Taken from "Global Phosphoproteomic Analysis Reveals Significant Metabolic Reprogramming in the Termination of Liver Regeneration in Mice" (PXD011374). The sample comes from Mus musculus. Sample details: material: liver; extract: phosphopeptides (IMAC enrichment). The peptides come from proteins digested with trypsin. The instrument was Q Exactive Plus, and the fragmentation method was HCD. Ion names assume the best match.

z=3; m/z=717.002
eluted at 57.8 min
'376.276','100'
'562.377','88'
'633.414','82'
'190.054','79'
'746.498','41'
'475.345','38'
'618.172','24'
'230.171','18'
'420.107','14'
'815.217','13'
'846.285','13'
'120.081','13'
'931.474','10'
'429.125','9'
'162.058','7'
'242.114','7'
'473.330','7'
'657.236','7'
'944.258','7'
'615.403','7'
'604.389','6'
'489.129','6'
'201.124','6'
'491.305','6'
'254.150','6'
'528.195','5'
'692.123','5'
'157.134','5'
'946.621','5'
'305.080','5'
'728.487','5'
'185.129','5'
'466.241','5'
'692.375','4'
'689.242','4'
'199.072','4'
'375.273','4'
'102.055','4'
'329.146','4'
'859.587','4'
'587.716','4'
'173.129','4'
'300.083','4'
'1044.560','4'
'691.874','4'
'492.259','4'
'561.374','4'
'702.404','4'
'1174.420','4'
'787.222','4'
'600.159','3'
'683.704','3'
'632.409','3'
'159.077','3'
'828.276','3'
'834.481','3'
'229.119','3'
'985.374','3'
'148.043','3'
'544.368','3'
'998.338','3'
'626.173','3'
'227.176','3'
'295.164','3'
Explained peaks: [(102.055, "imm(E)"), (157.134, "internal-LA-CO"), (159.077, "internal-AS"), (162.058, "a1+"), (173.129, "internal-SI-CO"), (185.129, "internal-LA"), (190.054, "b1+"), (201.124, "internal-SI"), (227.176, "internal-IL"), (229.119, "internal-EV"), (230.171, "whole tag"), (305.080, "b2+"), (376.276, "y1+"), (420.107, "b3+"), (475.345, "y2+"), (489.129, "b4-H3PO4+"), (544.368, "y3-H2O+"), (562.377, "y3+"), (615.403, "y4-H2O+"), (618.172, "b5-H3PO4+"), (633.414, "y4+"), (728.487, "y5-H2O+"), (746.498, "y5+"), (787.222, "a6+"), (815.217, "b6+"), (846.285, "b7-H3PO4+"), (859.587, "y6+"), (944.258, "b7+"), (946.621, "y7+")]
Top candidate: (+42.01)-M(+15.99)DDS(+79.97)EVESTASILASVK(+229.16)
Probability correct: 0.99
PTMs: acetylation on the N-terminus, oxidation on M1, phosphorylation on S4 and a TMT 6/10/11-plex tag on K17
Theoretical neutral mass: 2147.9748 Da
Explained intensity: 78%
Bonds covered: 12 of 16
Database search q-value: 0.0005
Order not shown by the fragments: S4-V6, S8-A10